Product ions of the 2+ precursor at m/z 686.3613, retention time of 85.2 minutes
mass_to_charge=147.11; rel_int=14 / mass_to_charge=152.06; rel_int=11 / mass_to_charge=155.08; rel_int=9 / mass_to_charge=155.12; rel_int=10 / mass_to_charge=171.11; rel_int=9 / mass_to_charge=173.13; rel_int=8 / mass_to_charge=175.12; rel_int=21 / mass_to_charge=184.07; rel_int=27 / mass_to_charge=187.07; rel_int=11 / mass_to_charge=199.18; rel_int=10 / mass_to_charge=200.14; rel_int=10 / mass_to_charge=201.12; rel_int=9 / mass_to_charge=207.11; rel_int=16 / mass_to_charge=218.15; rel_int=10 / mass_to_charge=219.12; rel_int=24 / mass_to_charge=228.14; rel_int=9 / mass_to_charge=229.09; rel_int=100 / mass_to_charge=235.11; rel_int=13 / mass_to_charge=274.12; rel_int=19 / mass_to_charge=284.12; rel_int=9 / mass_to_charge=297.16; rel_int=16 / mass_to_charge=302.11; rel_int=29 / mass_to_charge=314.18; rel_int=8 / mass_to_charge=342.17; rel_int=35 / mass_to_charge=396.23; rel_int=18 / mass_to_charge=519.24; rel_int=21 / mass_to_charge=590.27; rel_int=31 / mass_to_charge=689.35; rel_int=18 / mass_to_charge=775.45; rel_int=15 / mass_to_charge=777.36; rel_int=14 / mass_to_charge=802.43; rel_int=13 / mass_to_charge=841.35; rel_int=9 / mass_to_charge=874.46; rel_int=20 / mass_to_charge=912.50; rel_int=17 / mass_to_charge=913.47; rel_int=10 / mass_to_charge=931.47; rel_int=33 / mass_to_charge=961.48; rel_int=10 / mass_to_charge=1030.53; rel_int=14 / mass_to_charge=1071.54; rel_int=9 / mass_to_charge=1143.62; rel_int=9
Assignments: 147.11 -> y1 | 218.15 -> y2 | 519.24 -> y5 | 590.27 -> y6 | 689.35 -> y7 | 802.43 -> y8 | 931.47 -> y9 | 1030.53 -> y10 | 1143.62 -> y11 | 229.09 -> b2 | 342.17 -> b3 | 200.14 -> y2-18 | 201.12 -> y2-17 | 913.47 -> y9-18 | 314.18 -> a3 | 171.11 -> internal VA | 228.14 -> internal NL
ID: (cam)-GNLVELVAGDEAK
Reliability: fair, 70%
Alternatives: something else, speculative, 30%

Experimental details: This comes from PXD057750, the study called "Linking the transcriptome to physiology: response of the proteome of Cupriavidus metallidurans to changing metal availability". Species sampled: Cupriavidus metallidurans CH34. Cupriavidus metallidurans CH34 and its plasmid-free derivative AE104 were challenged with a toxic metal mix or starved of metals with EDTA and compared with untreated controls. Label-free bottom-up proteomics measured the proteome changes after 3 hours (1.5 cell duplications), in soluble and membrane fractions. Recorded for this sample: medium: Tris-buffered mineral salt medium with sodium gluconate. Digestion protease: trypsin. Instrument: Orbitrap Exploris 480 (fragmentation by HCD).